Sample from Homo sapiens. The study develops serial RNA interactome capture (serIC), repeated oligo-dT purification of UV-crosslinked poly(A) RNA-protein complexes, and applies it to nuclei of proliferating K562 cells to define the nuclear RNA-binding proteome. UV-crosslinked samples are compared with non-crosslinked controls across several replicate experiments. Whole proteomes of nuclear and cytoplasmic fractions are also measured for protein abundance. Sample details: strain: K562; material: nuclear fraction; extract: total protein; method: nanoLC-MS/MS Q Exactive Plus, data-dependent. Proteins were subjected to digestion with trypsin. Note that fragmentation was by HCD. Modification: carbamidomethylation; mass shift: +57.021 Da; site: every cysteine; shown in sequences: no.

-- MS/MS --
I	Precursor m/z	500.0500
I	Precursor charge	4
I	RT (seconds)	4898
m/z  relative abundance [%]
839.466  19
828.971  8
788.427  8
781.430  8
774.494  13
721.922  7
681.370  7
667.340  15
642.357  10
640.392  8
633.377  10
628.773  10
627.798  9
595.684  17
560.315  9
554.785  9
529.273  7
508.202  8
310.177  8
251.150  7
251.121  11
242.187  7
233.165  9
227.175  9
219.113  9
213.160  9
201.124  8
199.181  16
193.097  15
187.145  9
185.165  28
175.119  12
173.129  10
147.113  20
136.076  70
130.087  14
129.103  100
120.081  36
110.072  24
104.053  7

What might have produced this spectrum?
{"VLKDVYALKKPYGVLYK": "confident"}

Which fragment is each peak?
147.113 [y(1)]; 310.177 [y(2)]; 839.466 [y(7)]; 640.392 [y(11)++]; 721.922 [y(12)++]; 828.971 [y(14)++]; 595.684 [y(15)+++]; 633.377 [y(16)+++]; 213.160 [b(2)]; 129.103 [y(1)-H2O]; 130.087 [y(1)-NH3]; 185.165 [a(2)]; 136.076 [imm Y]

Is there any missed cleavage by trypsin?
No cut occurred after K3 and K9, so the count is 2.